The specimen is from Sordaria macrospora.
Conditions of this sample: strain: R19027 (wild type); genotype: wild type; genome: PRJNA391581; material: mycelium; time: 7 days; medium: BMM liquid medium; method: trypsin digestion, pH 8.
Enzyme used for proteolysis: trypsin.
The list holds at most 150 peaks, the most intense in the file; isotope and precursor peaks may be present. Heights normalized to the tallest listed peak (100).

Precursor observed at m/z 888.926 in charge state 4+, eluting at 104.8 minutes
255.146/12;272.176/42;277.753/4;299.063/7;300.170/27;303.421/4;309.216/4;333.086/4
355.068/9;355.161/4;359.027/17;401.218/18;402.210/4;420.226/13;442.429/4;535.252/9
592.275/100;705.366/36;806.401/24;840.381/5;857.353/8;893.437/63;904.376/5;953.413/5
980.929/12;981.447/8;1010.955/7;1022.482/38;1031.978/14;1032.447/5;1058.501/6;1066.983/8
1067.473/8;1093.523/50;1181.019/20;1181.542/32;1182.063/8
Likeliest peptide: WLTPEM[+15.9949]DKWEDKDITDLLDVAESTLGDC[+57.0215]IK (90%)
PTMs: oxidation on M6 and carbamidomethylation on C28
Formula: C155H242N36O55S2
Theoretical neutral mass: 3551.6688 Da
Intensity explained: 67%
Bonds covered: 11 of 29
Order not shown by the fragments: W1-L2, P4-L17, L18-V20, C28-K30
Explained peaks: 420.226 y3 | 535.252 y4 | 592.275 y5 | 705.366 y6 | 806.401 y7 | 893.437 y8 | 1022.482 y9 | 1093.523 y10 | 300.170 b2 | 401.218 b3 | 1066.983 b17++ | 272.176 a2 | 333.086 int GDC[+57.0215]